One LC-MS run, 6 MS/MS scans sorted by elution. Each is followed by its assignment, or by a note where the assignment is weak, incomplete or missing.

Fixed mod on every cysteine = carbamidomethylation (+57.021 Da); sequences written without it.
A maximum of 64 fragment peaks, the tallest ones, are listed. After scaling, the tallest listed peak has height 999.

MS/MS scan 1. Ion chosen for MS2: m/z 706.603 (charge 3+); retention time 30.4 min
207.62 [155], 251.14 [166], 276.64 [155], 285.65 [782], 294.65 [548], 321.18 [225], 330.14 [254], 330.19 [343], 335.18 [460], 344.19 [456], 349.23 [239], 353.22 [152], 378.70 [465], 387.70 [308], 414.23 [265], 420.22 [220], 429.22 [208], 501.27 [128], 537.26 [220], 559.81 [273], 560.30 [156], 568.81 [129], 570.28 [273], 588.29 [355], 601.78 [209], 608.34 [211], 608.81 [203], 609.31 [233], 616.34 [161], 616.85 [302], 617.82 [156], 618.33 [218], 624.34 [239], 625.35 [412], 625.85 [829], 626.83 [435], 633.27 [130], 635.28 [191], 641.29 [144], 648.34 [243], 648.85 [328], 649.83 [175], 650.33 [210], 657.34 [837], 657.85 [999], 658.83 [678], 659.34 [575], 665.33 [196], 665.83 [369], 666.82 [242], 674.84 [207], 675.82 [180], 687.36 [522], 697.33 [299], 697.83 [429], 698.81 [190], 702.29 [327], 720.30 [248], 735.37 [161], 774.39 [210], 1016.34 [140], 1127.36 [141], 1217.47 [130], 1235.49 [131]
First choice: R[+6.0201]GGHSSVSTES[+79.9663]ESSS[+79.9663]FHSS (25%); R[+6.0201]GGHSSVSTES[+79.9663]ESS[+79.9663]SFHSS (20%); R[+6.0201]GGHSSVST[+79.9663]ESESSS[+79.9663]FHSS (15%); R[+6.0201]GGHSSVST[+79.9663]ESESS[+79.9663]SFHSS (15%)
The peaks do not settle the modification site.
Labelled peaks (best match): 330.14 -> y(3) | 414.23 -> b(4) | 207.62 -> b(4)(2+) | 501.27 -> b(5) | 251.14 -> b(5)(2+) | 588.29 -> b(6) | 294.65 -> b(6)(2+) | 687.36 -> b(7) | 344.19 -> b(7)(2+) | 774.39 -> b(8) | 387.70 -> b(8)(2+) | 633.27 -> y(6)-H3PO4 | 720.30 -> y(7)-H3PO4 | 1016.34 -> y(9)-H3PO4 | 570.28 -> b(6)-H2O | 285.65 -> b(6)-H2O(2+) | 335.18 -> b(7)-H2O(2+) | 378.70 -> b(8)-H2O(2+) | 429.22 -> b(9)-H2O(2+) | 537.26 -> b(11)-H3PO4(2+) | 601.78 -> b(12)-H3PO4(2+) | 560.30 -> a(6)

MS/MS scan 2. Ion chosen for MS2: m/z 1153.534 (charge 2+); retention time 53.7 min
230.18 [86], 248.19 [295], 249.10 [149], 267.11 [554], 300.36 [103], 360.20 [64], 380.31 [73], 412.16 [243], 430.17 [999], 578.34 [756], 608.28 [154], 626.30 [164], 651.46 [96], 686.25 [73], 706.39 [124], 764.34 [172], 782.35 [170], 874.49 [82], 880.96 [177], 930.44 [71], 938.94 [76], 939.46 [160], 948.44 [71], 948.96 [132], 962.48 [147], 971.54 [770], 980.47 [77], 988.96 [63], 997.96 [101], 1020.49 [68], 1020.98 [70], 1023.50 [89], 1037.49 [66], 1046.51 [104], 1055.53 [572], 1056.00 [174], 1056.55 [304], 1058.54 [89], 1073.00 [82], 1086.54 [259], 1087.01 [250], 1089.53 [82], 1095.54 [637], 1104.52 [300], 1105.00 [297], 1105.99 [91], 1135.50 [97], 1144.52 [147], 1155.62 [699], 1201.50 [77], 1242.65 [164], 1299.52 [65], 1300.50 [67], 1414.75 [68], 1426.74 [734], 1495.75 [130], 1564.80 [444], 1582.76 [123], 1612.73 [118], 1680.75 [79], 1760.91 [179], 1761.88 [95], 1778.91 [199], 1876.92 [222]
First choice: EHYPVSS[+79.9663]PSSPSPPAQPGGVSR[+6.0201] (85%); EHYPVS[+79.9663]SPSSPSPPAQPGGVSR[+6.0201] (10%)
The peaks do not settle the modification site.
Labelled peaks (best match): 578.34 -> y(6) | 706.39 -> y(7) | 874.49 -> y(9) | 971.54 -> y(10) | 1155.62 -> y(12) | 1242.65 -> y(13) | 1426.74 -> y(15) | 1680.75 -> y(17) | 1876.92 -> y(19) | 938.94 -> y(19)(2+) | 1020.49 -> y(20)(2+) | 267.11 -> b(2) | 430.17 -> b(3) | 626.30 -> b(5) | 1495.75 -> y(16)-H3PO4 | 1778.91 -> y(19)-H3PO4 | 930.44 -> y(19)-NH3(2+) | 249.10 -> b(2)-H2O | 412.16 -> b(3)-H2O | 608.28 -> b(5)-H2O | 782.35 -> b(7)-H3PO4 | 1144.52 -> p-H2O(2+)

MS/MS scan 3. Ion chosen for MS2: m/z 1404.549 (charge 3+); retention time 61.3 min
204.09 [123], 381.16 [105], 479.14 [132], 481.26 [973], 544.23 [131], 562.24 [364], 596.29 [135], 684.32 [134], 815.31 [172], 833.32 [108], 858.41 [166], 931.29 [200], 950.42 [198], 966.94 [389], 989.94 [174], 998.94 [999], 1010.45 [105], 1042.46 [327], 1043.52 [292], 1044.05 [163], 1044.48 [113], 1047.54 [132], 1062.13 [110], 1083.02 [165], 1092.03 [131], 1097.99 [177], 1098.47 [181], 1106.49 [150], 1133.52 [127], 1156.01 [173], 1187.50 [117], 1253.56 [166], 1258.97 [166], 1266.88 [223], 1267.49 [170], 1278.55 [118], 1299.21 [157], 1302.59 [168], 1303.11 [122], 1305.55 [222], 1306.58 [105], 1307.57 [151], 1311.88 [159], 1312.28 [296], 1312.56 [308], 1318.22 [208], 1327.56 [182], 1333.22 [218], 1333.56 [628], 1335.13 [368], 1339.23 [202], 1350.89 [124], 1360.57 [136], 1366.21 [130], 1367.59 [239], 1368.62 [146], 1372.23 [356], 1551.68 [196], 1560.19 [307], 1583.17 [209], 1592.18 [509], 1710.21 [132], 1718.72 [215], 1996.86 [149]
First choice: MS[+79.9663]PTYSS[+79.9663]DPESSDYGHVQSPPSCTSPHQM[+15.9949]YVDHYR[+6.0201] (45%); MS[+79.9663]PTYS[+79.9663]SDPESSDYGHVQSPPSCTSPHQM[+15.9949]YVDHYR[+6.0201] (20%); MS[+79.9663]PT[+79.9663]YSSDPESSDYGHVQSPPSCTSPHQM[+15.9949]YVDHYR[+6.0201] (10%)
The peaks do not settle the modification site.
Labelled peaks (best match): 481.26 -> y(3) | 596.29 -> y(4) | 858.41 -> y(6) | 1133.52 -> y(8) | 684.32 -> y(10)(2+) | 950.42 -> y(15)(2+) | 1996.86 -> y(16) | 998.94 -> y(16)(2+) | 1042.46 -> y(17)(2+) | 1106.49 -> y(18)(2+) | 1156.01 -> y(19)(2+) | 1592.18 -> y(27)(2+) | 1253.56 -> y(9)-NH3 | 966.94 -> y(16)-CH4SO(2+) | 989.94 -> y(16)-H2O(2+) | 1010.45 -> y(17)-CH4SO(2+) | 1097.99 -> y(18)-NH3(2+) | 1560.19 -> y(27)-CH4SO(2+) | 1583.17 -> y(27)-H2O(2+) | 479.14 -> b(4)-H2O | 562.24 -> b(5)-H3PO4 | 931.29 -> b(8)-H3PO4

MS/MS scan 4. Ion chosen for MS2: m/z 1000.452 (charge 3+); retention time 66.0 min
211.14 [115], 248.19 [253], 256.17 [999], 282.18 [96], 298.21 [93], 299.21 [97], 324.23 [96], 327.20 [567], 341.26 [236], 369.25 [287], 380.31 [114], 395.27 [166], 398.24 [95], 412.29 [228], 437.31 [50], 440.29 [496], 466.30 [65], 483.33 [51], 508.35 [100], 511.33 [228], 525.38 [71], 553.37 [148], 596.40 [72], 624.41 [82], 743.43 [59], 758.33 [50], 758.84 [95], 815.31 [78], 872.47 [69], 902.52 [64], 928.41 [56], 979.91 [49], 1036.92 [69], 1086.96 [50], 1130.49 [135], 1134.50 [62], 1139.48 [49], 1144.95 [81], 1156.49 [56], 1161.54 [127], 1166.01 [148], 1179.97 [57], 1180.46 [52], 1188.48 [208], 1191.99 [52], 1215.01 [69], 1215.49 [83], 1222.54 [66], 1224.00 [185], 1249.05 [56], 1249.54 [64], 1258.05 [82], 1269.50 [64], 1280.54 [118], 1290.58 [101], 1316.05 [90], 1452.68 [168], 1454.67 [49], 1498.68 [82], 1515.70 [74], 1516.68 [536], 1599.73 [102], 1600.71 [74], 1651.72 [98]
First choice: LAALALASSENSSST[+79.9663]PEECEEM[+15.9949]SEK[+4.0251]PK[+4.0251] (40%); LAALALASSENS[+79.9663]SSTPEECEEM[+15.9949]SEK[+4.0251]PK[+4.0251] (25%); LAALALASSENSS[+79.9663]STPEECEEM[+15.9949]SEK[+4.0251]PK[+4.0251] (15%); LAALALASSENSSS[+79.9663]TPEECEEM[+15.9949]SEK[+4.0251]PK[+4.0251] (10%)
The peaks do not settle the modification site.
Labelled peaks (best match): 248.19 -> y(2) | 380.31 -> y(3) | 872.47 -> y(7) | 1161.54 -> y(9) | 1290.58 -> y(10) | 1516.68 -> y(12) | 758.84 -> y(12)(2+) | 1036.92 -> y(17)(2+) | 1144.95 -> y(19)(2+) | 1188.48 -> y(20)(2+) | 1224.00 -> y(21)(2+) | 1280.54 -> y(22)(2+) | 1316.05 -> y(23)(2+) | 256.17 -> b(3) | 369.25 -> b(4) | 440.29 -> b(5) | 553.37 -> b(6) | 624.41 -> b(7) | 1452.68 -> y(12)-CH4SO | 1498.68 -> y(12)-H2O | 1599.73 -> y(13)-H3PO4 | 1139.48 -> y(20)-H3PO4(2+) | 1191.99 -> y(21)-CH4SO(2+) | 1215.49 -> y(21)-NH3(2+) | 341.26 -> a(4) | 412.29 -> a(5) | 525.38 -> a(6) | 298.21 -> int LAL | 327.20 -> int AALA

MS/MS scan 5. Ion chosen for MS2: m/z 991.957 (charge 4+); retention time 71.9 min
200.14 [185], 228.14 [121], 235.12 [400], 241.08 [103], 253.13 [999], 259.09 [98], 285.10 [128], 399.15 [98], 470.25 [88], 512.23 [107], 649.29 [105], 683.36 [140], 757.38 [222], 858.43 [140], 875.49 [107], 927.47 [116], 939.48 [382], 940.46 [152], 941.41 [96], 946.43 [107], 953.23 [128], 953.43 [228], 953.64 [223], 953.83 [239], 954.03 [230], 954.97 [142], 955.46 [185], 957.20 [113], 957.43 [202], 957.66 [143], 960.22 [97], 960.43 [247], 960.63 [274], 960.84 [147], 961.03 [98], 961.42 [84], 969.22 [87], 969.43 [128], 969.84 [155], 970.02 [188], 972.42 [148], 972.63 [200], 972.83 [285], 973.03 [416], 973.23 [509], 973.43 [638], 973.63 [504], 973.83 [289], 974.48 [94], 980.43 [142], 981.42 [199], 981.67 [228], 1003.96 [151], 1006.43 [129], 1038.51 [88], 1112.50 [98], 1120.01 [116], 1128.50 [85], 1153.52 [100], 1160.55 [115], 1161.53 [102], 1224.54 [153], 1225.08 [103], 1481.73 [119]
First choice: QVPVMQGTGM[+15.9949]QGASIQGGSQPGGFS[+79.9663]PGQNQVTPQDHEK[+4.0251] (50%); QVPVM[+15.9949]QGTGMQGASIQGGSQPGGFS[+79.9663]PGQNQVTPQDHEK[+4.0251] (10%)
The peaks do not settle the modification site.
Labelled peaks (best match): 757.38 -> y(6) | 253.13 -> y(6)(3+) | 858.43 -> y(7) | 1481.73 -> y(13) | 1003.96 -> y(18)(2+) | 228.14 -> b(2) | 683.36 -> b(6) | 939.48 -> y(8)-H2O | 470.25 -> y(8)-H2O(2+) | 946.43 -> y(17)-H2O(2+) | 954.97 -> y(18)-H3PO4(2+) | 200.14 -> a(2)

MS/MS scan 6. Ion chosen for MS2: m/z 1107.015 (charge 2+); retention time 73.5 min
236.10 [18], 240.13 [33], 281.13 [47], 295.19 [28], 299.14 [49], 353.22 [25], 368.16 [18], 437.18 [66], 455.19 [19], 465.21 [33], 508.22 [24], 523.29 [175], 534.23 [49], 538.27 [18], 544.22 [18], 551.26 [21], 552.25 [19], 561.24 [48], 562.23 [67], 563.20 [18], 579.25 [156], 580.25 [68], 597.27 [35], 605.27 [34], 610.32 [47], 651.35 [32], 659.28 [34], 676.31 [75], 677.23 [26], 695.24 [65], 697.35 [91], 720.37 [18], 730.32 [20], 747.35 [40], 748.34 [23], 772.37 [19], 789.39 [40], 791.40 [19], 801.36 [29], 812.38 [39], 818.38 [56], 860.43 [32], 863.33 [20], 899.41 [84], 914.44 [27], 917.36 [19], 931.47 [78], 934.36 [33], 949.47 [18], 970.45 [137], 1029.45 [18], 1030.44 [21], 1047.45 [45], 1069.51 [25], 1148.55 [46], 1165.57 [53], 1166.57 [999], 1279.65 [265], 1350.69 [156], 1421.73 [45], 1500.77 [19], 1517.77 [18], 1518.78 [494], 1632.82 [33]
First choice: AASS[+79.9663]PSNPAALPVASDSSPMGSK[+4.0251] (80%); AAS[+79.9663]SPSNPAALPVASDSSPMGSK[+4.0251] (15%)
The peaks do not settle the modification site.
Labelled peaks (best match): 295.19 -> y(3) | 523.29 -> y(5) | 610.32 -> y(6) | 697.35 -> y(7) | 812.38 -> y(8) | 899.41 -> y(9) | 970.45 -> y(10) | 1069.51 -> y(11) | 1166.57 -> y(12) | 1279.65 -> y(13) | 1350.69 -> y(14) | 1421.73 -> y(15) | 1518.78 -> y(16) | 1632.82 -> y(17) | 860.43 -> y(18)(2+) | 695.24 -> b(7) | 863.33 -> b(9) | 934.36 -> b(10) | 1047.45 -> b(11) | 1148.55 -> y(12)-H2O | 1500.77 -> y(16)-H2O | 299.14 -> b(4)-H3PO4 | 597.27 -> b(7)-H3PO4 | 677.23 -> b(7)-H2O | 949.47 -> b(11)-H3PO4 | 1029.45 -> b(11)-H2O | 240.13 -> int PAA | 353.22 -> int PAAL | 538.27 -> int PSNPAA | 1030.44 -> b(11)-H2O isotope

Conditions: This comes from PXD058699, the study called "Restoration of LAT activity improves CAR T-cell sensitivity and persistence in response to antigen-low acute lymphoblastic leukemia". The sample analysed here came from Homo sapiens. The sample: strain: Jurkat (CD22BBz CAR clone) co-incubated with NALM6; material: cells; time: 15 min co-incubation; extract: phosphopeptides (TiO2 and Fe-NTA enrichment); fraction: high pH fraction 11. The protease here was trypsin. Which instrument and fragmentation? Q Exactive HF-X and HCD.